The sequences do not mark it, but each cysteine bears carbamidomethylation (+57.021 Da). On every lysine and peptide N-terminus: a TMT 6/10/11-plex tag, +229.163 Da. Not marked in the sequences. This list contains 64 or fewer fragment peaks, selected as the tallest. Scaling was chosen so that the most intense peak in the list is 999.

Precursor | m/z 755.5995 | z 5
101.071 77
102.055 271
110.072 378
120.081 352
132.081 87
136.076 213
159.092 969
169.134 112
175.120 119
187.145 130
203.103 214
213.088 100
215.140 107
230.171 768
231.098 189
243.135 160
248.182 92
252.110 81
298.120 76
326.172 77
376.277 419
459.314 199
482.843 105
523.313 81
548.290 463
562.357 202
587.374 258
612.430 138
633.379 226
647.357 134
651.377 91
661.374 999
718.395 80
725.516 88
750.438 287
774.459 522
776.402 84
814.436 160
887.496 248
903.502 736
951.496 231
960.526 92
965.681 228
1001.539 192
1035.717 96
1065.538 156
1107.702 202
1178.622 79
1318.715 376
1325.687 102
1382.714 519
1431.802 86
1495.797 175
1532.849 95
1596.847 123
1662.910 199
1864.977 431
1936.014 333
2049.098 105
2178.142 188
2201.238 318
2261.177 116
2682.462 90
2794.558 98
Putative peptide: SSSGLLEWESKSDALETLGFLNHYQM(ox)K
Certainty: 99%
Alternative assignments: none in contention
Formula: C160[13C]12H268N37[15N]3O52S | Theoretical neutral mass: 3772.9591 Da | Mass error: +0.5 ppm | Explained intensity: 84% | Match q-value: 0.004 | Stretches of unproven order: S1-G4, W8-K11, S12-D13
Peak annotations: {"661.374": "b5", "159.092": "immonium W", "230.171": "tag ion", "903.502": "b7", "774.459": "b6", "1382.714": "y9", "548.290": "b4", "1864.977": "b13", "376.277": "y1", "110.072": "immonium H", "1318.715": "y9-CH4SO", "120.081": "immonium F", "1936.014": "b14", "750.438": "y4-CH4SO", "102.055": "immonium E", "587.374": "y3-CH4SO", "887.496": "y5-CH4SO", "951.496": "y5", "633.379": "a5", "203.103": "int(ET-CO)", "136.076": "immonium Y", "459.314": "y2-CH4SO", "1662.910": "b11", "1001.539": "y6-CH4SO", "231.098": "int(ET)", "2178.142": "b16", "1495.797": "y10", "814.436": "y4", "243.135": "int(LE)", "1065.538": "y6", "647.357": "int(SKSD)", "187.145": "int(TL-CO)", "1596.847": "y11", "2261.177": "b17-H2O", "215.140": "int(TL)", "2049.098": "b15", "1325.687": "y8", "213.088": "int(ET-H2O)", "1532.849": "y11-CH4SO", "651.377": "y3", "1431.802": "y10-CH4SO", "523.313": "y2", "252.110": "int(NH)", "1178.622": "y7", "101.071": "immonium Q"}

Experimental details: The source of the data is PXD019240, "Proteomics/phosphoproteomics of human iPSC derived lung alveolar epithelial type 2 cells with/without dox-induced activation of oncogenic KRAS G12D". The analysed material came from Homo sapiens. Experimental condition: strain: iPSC line with NKX2-1 GFP and SFTPC tdTomato reporters; material: iPSC-derived alveolar epithelial type 2 cells; genotype: doxycycline-inducible KRAS G12D in AAVS1; extract: whole proteome; tmt mix: doxycycline vs vehicle. Enzyme: trypsin. Which instrument? Q Exactive HF-X. Fragments with a clear isotope pattern were recalculated as singly charged ions.